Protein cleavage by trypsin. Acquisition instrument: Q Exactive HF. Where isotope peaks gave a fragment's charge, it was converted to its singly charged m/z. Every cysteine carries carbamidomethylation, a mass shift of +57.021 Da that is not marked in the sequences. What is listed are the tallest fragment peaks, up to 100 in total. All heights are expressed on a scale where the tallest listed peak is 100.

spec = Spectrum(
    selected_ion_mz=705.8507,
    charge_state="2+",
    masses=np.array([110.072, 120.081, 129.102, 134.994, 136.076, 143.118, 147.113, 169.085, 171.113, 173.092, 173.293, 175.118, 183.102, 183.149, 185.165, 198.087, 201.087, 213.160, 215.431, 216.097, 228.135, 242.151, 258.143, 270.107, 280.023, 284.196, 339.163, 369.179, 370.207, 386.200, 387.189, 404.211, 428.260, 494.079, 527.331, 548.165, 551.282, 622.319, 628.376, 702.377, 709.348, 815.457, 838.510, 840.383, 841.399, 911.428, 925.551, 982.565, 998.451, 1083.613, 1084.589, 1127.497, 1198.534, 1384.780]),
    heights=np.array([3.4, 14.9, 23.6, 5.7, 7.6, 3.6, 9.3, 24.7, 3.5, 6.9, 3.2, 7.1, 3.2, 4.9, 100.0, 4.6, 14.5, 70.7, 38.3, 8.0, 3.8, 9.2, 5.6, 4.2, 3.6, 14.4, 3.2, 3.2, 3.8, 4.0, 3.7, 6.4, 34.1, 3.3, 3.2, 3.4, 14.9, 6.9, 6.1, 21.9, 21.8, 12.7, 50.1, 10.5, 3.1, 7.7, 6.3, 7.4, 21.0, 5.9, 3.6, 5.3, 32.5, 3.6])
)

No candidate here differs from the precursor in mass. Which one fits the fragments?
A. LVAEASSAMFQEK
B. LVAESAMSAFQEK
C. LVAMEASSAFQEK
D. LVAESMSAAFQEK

Which one? B, LVAESAMSAFQEK. Tally of matched b and y ions: 9 for A, 12 for B, 9 for C and 10 for D.

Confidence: 0.99
What each peak is:
mz,ion
120.081,F immonium
129.102,y1-H2O
143.118,internal VA-CO
147.113,y1
171.113,internal VA
173.092,internal AE-CO
185.165,a2
201.087,internal AE
213.160,b2
258.143,y2-H2O
284.196,b3
386.200,y3-H2O
387.189,y3-NH3
404.211,y3
551.282,y4
622.319,y5
709.348,y6
840.383,y7
911.428,y8
998.451,y9
1127.497,y10
1198.534,y11